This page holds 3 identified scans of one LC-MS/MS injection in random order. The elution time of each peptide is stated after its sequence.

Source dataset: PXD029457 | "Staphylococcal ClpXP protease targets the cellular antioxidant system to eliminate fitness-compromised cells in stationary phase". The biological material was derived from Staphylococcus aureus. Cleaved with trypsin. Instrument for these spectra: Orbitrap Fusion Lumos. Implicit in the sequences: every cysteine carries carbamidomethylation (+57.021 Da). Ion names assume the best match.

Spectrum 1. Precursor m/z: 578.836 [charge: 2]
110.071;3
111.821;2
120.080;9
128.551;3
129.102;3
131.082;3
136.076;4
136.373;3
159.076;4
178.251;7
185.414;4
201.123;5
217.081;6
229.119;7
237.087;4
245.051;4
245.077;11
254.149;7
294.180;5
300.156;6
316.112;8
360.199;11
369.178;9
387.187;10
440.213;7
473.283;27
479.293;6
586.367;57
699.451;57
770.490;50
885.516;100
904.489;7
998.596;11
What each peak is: a2 131.082, b2 159.076, int. SL 201.123, int. LD 229.119, b3-H2O 254.149, int. LDA 300.156, y3 360.199, b4-H2O 369.178, b4 387.187, b5-H2O 440.213, y4 473.283, y5 586.367, y6 699.451, y7 770.490, y8 885.516, y9 998.596
Rank 1: ASLDAILLNAR (high)
tR = 79.7 min

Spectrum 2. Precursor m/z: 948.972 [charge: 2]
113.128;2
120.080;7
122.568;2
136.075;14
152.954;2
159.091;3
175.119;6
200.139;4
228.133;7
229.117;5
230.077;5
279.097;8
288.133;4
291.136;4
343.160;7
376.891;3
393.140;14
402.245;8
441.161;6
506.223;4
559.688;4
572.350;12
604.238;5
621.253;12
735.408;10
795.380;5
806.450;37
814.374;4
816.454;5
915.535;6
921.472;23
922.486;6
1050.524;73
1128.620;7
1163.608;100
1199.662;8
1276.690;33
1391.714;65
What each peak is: Y immonium 136.075, y1 175.119, int. NL-CO 200.139, int. NL 228.133, int. LD 229.117, int. DN 230.077, b2 279.097, int. DNL 343.160, b3 393.140, y3 402.245, b4 506.223, y5 572.350, b5 621.253, y6 735.408, y7 806.450, y8 921.472, y9 1050.524, y10 1163.608, y11 1276.690, y12 1391.714
Rank 1: YDNLDIIEDAYGINLR (very high)
tR = 119.3 min

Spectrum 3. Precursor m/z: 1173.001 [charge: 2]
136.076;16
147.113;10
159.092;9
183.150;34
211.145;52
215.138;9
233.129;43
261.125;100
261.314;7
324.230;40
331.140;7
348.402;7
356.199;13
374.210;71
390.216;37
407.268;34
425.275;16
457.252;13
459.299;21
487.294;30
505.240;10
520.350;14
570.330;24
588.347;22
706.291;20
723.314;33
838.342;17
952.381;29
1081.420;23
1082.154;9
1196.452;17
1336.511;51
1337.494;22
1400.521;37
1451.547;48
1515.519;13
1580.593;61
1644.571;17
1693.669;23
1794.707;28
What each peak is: Y immonium 136.076, y1 147.113, W immonium 159.092, int. PI-CO 183.150, int. PI 211.145, int. IT 215.138, a2 233.129, b2 261.125, int. PII 324.230, b3-H2O 356.199, b3 374.210, y3 390.216, int. PIIT 425.275, a4 459.299, b4 487.294, y4 505.240, b5-H2O 570.330, b5 588.347, y5-NH3 706.291, y5 723.314, y6 838.342, y7 952.381, y8 1081.420, y9 1196.452, y11-CH4SO 1336.511, y11 1400.521, y12-CH4SO 1451.547, y12 1515.519, y13-CH4SO 1580.593, y13 1644.571, y14-CH4SO 1693.669, y15-CH4SO 1794.707
Rank 1: YPIITIEDGM(+15.99)DENDW(+31.99)DGWK (high)
tR = 111.5 min